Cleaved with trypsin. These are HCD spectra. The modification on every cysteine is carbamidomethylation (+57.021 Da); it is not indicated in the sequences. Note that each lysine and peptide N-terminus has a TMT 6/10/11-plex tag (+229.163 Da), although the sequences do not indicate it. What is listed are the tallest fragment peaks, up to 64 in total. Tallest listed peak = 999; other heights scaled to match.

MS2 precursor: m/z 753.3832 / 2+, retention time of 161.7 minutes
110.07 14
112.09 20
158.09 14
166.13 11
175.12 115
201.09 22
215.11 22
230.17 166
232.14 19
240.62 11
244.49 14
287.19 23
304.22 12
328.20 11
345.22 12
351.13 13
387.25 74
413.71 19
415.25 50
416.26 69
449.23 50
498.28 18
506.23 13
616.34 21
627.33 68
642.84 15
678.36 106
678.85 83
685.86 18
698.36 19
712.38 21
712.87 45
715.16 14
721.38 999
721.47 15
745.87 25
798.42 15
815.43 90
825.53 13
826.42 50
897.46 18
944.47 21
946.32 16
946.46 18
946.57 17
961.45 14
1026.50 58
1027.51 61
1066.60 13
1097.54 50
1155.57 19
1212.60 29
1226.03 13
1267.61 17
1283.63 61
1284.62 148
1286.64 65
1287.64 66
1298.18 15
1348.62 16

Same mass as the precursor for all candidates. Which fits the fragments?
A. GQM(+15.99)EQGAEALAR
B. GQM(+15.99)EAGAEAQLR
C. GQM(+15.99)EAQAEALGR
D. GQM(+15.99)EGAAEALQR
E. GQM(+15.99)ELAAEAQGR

Candidate C, GQM(+15.99)EAQAEALGR.

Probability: 99%
Explained peaks: p-CH4SO²⁺ 721.38 | intact tag 230.17 | y1 175.12 | y8 815.43 | a2 387.25 | y4 416.26 | b4-CH4SO 627.33 | y10-CH4SO 1027.51 | b8-CH4SO 1026.50 | b6-CH4SO 826.42 | b2 415.25 | b9-CH4SO 1097.54 | b1 287.19 | y2-NH3 215.11 | y9 944.47 | y6 616.34 | R-NH3 immonium 112.09 | b5-CH4SO 698.36 | y11-CH4SO 1155.57 | y2 232.14 | b7-CH4SO 897.46 | b3-CH4SO 498.28 | b7 961.45 | y1-NH3 158.09 | y3 345.22 | y3-NH3 328.20